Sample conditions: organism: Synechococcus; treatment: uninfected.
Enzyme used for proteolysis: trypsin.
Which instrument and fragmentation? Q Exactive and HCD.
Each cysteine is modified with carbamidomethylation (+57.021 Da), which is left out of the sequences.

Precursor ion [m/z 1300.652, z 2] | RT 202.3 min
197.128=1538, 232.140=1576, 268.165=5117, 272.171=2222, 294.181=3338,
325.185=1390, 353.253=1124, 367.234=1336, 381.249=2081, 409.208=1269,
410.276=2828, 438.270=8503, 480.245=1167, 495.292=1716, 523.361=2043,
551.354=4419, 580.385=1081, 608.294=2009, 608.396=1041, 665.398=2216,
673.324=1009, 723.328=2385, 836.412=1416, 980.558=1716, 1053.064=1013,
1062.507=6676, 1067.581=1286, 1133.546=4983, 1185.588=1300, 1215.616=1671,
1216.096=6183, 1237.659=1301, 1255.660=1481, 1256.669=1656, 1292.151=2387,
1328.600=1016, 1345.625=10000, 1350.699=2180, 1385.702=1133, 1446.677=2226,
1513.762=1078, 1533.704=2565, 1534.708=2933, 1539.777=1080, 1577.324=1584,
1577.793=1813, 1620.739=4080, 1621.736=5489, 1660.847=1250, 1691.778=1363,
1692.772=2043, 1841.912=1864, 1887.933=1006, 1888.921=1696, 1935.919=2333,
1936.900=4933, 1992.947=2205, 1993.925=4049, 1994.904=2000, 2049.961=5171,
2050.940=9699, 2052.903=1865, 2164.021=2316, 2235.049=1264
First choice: GLPVAIGGPFASSTPDAPELDQADFK, probability 99%
Modified residues: none | Chemical formula: C117H178N28O39 | Calculated monoisotopic mass: 2599.2806 Da | Bond coverage: 17 of 25 | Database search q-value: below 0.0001 | Precursor neutral mass: 2599.289 Da
Explained peaks:
197.128=1538 = internal PV, 232.140=1576 = unassigned, 268.165=5117 = b3, 272.171=2222 = unassigned, 294.181=3338 = y2,
325.185=1390 = internal IGGP, 353.253=1124 = unassigned, 367.234=1336 = b4, 381.249=2081 = internal LPVA, 409.208=1269 = y3,
410.276=2828 = a5, 438.270=8503 = b5, 480.245=1167 = y4, 495.292=1716 = internal PVAIGG, 523.361=2043 = a6,
551.354=4419 = b6, 580.385=1081 = unassigned, 608.294=2009 = unassigned, 608.396=1041 = unassigned, 665.398=2216 = b8,
673.324=1009 = unassigned, 723.328=2385 = y6, 836.412=1416 = y7, 980.558=1716 = b11, 1053.064=1013 = unassigned,
1062.507=6676 = y9, 1067.581=1286 = b12, 1133.546=4983 = y10, 1185.588=1300 = unassigned, 1215.616=1671 = unassigned,
1216.096=6183 = unassigned, 1237.659=1301 = b14-H2O, 1255.660=1481 = b14, 1256.669=1656 = b14 isotope, 1292.151=2387 = unassigned,
1328.600=1016 = y12-NH3, 1345.625=10000 = y12, 1350.699=2180 = unassigned, 1385.702=1133 = unassigned, 1446.677=2226 = y13,
1513.762=1078 = unassigned, 1533.704=2565 = y14, 1534.708=2933 = y14 isotope, 1539.777=1080 = unassigned, 1577.324=1584 = unassigned,
1577.793=1813 = unassigned, 1620.739=4080 = y15, 1621.736=5489 = y15 isotope, 1660.847=1250 = unassigned, 1691.778=1363 = y16,
1692.772=2043 = y16 isotope, 1841.912=1864 = unassigned, 1887.933=1006 = unassigned, 1888.921=1696 = unassigned, 1935.919=2333 = unassigned,
1936.900=4933 = unassigned, 1992.947=2205 = unassigned, 1993.925=4049 = unassigned, 1994.904=2000 = unassigned, 2049.961=5171 = unassigned,
2050.940=9699 = unassigned, 2052.903=1865 = unassigned, 2164.021=2316 = unassigned, 2235.049=1264 = unassigned